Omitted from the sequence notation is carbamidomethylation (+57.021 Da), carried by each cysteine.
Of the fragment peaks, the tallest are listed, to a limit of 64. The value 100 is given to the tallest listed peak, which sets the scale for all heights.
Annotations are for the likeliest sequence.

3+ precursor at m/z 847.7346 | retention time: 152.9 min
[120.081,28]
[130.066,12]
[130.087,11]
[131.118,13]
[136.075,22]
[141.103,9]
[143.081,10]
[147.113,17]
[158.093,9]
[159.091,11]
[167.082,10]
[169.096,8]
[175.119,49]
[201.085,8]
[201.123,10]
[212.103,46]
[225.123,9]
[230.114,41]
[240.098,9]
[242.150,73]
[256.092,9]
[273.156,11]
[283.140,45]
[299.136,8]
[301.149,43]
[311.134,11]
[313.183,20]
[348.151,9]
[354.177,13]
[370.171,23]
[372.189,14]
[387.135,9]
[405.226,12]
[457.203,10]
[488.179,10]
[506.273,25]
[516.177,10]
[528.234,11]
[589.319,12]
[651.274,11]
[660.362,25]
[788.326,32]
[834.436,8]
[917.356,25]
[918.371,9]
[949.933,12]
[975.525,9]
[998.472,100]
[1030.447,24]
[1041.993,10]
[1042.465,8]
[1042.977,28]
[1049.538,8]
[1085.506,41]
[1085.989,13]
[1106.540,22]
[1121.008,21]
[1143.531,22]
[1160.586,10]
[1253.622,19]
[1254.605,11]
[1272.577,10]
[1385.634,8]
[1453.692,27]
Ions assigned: y1 +R = 175.119, y5 = 651.274, y6 +H = 788.326, y7 +E = 917.356, y8 +L = 1030.447, y9 +L = 1143.531, y10 +E = 1272.577, y18(2+) = 949.933, y19(2+) +P = 998.472, y20(2+) +S = 1041.993, y22(2+) +AS = 1121.008, b3 +ASA = 230.114, b4 +A = 301.149, b5 +A = 372.189, b14 = 1085.506, y1-17 = 158.093, b3-18 = 212.103, b4-18 = 283.140, b5-18 = 354.177, b7-18 = 528.234, a4 = 273.156, internal PA-28 = 141.103, internal AA = 143.081, internal PA = 169.096, internal AE = 201.085
Plausible peptides:
1. ASAAASSPAGGGAEALELLEHCGVCR [near certain, 99%]
Calculated mass: 2540.1748 Da | Precursor mass error: +2.8 ppm | Share of listed intensity explained: 51% | Source protein: Transcription intermediary factor 1-beta (TRIM28, Q13263) | Protein's organism: Homo sapiens | Neutral mass: 2540.182 Da

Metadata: Sample source (organism): Homo sapiens. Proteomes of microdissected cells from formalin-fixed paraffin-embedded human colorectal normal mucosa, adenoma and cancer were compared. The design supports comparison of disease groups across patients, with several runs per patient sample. The sample: material: colorectal tissue, microdissected cells (FFPE); clinical group: adenoma. Fragmentation was done with HCD.